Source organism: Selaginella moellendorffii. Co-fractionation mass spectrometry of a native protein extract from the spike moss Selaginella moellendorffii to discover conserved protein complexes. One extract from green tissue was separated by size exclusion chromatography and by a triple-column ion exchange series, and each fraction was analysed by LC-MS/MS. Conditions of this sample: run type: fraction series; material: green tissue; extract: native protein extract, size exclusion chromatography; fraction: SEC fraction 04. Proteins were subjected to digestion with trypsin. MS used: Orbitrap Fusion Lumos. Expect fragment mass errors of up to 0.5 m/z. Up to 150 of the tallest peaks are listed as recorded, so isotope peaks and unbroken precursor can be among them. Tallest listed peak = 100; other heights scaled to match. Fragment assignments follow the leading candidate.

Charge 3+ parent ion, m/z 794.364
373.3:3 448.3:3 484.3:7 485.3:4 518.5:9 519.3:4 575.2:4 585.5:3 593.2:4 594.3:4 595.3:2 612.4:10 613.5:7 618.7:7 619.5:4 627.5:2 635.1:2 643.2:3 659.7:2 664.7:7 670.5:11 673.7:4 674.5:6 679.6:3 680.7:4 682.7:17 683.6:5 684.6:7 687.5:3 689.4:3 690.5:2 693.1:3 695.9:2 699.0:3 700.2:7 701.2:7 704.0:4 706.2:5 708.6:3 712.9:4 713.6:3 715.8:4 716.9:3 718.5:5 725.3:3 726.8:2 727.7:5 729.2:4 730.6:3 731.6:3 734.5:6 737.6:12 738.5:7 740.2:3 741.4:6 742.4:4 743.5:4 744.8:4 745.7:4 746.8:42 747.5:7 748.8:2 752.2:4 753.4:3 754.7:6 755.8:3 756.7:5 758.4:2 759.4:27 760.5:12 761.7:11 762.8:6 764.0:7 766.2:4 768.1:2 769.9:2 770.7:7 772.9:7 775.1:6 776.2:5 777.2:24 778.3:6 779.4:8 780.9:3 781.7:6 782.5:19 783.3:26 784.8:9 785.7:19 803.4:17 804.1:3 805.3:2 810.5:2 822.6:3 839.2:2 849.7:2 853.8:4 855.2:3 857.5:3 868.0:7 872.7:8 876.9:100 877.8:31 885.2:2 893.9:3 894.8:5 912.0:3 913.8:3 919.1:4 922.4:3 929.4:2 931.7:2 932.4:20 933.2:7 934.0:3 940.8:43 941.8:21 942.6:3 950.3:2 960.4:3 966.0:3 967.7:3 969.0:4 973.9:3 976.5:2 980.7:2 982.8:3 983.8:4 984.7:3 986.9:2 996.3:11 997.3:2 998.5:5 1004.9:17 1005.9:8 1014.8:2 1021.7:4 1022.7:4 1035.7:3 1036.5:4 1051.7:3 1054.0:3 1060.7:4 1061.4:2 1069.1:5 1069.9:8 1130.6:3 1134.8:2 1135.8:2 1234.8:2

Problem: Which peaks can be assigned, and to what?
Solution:
519.3,y4+
518.5,y9++
682.7,y12++ +QSL
746.8,y13++ +Q
803.4,y14++ +L
876.9,y15++ +F
940.8,y16++ +Q
1004.9,y17++ +Q
777.2,b6+
996.3,b17++
737.6,y13-H2O++
759.4,b6-H2O+
760.5,b6-H2O+ iso1
778.3,b6+ iso1

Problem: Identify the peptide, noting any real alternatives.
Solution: {"EDEQQFLQQSLGESQDKEDK": "very strong, 99%"}

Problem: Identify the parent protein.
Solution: Rieske domain-containing protein (SELMODRAFT_177205, D8S633), residues 67 to 86 (shared; other genes: 1).

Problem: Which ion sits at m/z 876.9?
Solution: m/z 876.9: y15++, the last 15 residues (FLQQSLGESQDKEDK), charge 2+.

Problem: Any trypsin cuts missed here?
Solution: The enzyme failed to cut after K17, giving a count of 1.